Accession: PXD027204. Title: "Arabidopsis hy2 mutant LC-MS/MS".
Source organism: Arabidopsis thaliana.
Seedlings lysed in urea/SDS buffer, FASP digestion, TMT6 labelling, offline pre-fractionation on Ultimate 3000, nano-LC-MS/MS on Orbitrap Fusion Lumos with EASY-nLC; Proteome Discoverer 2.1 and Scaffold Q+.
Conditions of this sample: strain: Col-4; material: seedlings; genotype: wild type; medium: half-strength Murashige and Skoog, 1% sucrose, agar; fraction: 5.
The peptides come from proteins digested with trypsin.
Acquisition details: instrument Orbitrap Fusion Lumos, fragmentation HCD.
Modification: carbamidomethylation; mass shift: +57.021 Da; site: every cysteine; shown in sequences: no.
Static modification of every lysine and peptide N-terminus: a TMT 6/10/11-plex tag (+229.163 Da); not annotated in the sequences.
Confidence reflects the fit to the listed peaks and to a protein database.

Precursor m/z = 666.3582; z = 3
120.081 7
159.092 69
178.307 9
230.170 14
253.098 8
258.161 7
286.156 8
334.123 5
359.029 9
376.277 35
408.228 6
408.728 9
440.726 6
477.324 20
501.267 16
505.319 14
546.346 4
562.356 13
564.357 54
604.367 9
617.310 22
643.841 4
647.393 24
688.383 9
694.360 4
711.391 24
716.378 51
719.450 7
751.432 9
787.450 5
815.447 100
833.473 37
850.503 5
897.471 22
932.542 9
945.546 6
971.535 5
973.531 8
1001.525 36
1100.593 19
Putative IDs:
- DSQGVVWVWM(ox)STK | 99%
Molecular formula: C85[13C]8H143N19[15N]2O25S | Calculated mass: 1996.0494 Da | Share of listed intensity explained: 81% | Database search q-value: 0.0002
Fragment ions: y1 376.277, y2 477.324, y3 564.357, y4 711.391, y5 897.471, b4 617.310, b5 716.378, b6 815.447, b7 1001.525, b8 1100.593, y3-H2O 546.346, y4-CH4SO 647.393, y4-NH3 694.360, y5-CH4SO 833.473, y5-NH3++ 440.726, y6-CH4SO 932.542, a5 688.383, a6 787.450, a7 973.531, int(VW-CO) 258.161, int(VW) 286.156, int(WM(ox)) 334.123, W immonium 159.092, cleaved tag 230.170